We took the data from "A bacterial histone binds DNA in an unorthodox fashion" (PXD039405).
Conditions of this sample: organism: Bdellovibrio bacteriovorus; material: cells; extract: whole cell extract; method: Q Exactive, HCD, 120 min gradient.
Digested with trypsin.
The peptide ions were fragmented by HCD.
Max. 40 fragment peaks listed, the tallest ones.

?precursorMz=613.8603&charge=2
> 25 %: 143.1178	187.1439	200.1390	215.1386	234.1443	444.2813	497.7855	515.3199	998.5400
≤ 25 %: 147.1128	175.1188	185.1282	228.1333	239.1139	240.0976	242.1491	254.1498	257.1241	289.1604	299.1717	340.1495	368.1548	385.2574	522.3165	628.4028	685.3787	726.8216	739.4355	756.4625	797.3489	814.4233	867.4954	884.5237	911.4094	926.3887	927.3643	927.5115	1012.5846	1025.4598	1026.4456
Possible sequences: {"TLQQQIAPLSK": 0.99}
Mods: none; Formula: C54H95N15O17; Mass error: +2.5 ppm; Bonds covered: 8 of 10; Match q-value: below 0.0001; Organism: Bdellovibrio bacteriovorus; Precursor neutral mass: 1225.706 Da; Residues the ladder does not order: T1-L2, P8-L9
Assigned peaks:
- y1, 147.1128
- internal IA, 185.1282
- a2, 187.1439
- b2, 215.1386
- y2, 234.1443
- internal LQ, 242.1491
- internal QQ, 257.1241
- y4, 444.2813
- y9-H2O²⁺, 497.7855
- y5, 515.3199
- y6, 628.4028
- y7-NH3, 739.4355
- y7, 756.4625
- y8-NH3, 867.4954
- y8, 884.5237
- y9, 1012.5846
Looks chimeric with: NIALEYHPLR (2+), giving y1 175.1188, b2 228.1333, b3 299.1717, y3 385.2574, y4 522.3165, y5 685.3787, y6 814.4233, y8 998.5400